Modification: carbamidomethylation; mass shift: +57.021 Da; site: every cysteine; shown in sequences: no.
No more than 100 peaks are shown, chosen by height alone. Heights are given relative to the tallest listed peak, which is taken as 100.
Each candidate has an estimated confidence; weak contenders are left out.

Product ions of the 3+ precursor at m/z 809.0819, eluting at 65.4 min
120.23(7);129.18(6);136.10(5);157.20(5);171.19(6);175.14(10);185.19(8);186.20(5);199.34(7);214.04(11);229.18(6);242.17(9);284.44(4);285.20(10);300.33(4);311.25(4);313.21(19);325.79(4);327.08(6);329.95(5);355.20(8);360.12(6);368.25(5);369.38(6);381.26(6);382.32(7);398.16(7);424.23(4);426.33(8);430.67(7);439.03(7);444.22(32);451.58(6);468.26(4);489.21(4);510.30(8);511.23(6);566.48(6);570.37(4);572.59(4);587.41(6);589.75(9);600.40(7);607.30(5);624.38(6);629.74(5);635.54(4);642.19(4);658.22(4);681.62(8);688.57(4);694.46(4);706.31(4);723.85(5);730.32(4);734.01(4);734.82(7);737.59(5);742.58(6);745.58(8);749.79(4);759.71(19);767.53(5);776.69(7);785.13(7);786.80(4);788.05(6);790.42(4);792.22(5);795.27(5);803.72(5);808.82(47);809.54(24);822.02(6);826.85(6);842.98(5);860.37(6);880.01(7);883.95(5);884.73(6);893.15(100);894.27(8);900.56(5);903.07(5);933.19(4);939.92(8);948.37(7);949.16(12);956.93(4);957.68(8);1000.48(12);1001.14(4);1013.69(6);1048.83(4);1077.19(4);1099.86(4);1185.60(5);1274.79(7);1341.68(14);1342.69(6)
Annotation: {"136.10": "imm Y", "171.19": "b2", "175.14": "y1", "242.17": "b3", "285.20": "a4", "313.21": "b4", "426.33": "b5", "444.22": "y4", "589.75": "y17-H2O^3+", "600.40": "y6", "624.38": "b7-NH3", "759.71": "y14^2+", "893.15": "y17^2+", "1000.48": "y19^2+"}
ID: VAAALSQPGISGVTCLYHGVPGDR [very strong]
PTMs: only the fixed ones
Molecular formula: C105H169N31O33S
Share of listed intensity explained: 31%
Bonds covered: 9 of 23
Order not fixed by the main ion series: V1-A2, S6-Q7, P8-I10, S11-H18, G19-V20, P21-D23

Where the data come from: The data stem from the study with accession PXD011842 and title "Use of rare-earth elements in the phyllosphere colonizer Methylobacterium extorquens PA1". The sample was taken from Methylorubrum extorquens PA1. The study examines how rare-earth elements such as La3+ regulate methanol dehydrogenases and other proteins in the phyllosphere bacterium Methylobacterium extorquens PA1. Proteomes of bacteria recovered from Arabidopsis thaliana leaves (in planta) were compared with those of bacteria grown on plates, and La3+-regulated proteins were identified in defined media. The sample: strain: PA1; material: bacterial cells. Protease: trypsin. Mass spectrometer Orbitrap Fusion, fragmentation HCD. Fragment m/z values are accurate only to about 0.5.